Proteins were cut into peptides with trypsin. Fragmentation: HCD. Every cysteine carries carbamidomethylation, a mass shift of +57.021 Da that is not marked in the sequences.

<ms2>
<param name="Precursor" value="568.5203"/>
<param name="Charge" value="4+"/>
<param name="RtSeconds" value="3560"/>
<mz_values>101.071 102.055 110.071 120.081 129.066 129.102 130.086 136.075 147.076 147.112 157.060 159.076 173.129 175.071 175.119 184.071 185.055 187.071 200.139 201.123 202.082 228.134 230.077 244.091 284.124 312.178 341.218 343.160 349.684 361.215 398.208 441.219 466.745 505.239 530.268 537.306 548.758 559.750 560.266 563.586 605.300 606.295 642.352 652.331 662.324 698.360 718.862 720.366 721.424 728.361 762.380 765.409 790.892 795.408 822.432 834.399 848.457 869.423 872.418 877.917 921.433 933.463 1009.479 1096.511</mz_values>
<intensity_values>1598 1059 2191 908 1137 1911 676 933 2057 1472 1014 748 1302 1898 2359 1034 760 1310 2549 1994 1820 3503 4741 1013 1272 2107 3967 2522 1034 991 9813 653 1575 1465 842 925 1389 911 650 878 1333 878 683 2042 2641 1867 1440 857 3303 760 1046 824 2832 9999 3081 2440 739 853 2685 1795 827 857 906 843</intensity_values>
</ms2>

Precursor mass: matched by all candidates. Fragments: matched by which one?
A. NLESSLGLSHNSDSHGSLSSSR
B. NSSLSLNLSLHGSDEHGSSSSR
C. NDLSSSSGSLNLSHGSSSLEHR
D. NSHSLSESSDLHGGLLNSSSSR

Result: C, NDLSSSSGSLNLSHGSSSLEHR. Number of matched b and y ions: 3 for A, 2 for B, 19 for C and 2 for D.

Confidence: 99%
Ions assigned:
m/z 175.119: y1
m/z 312.178: y2
m/z 441.219: y3
m/z 728.361: y6
m/z 872.418: y8
m/z 1009.479: y9
m/z 505.239: y9++
m/z 1096.511: y10
m/z 548.758: y10++
m/z 605.300: y11++
m/z 662.324: y12++
m/z 718.862: y13++
m/z 762.380: y14++
m/z 790.892: y15++
m/z 834.399: y16++
m/z 877.917: y17++
m/z 921.433: y18++
m/z 230.077: b2
m/z 343.160: b3
m/z 202.082: a2
m/z 341.218: int LNL
m/z 102.055: E immonium
m/z 110.071: H immonium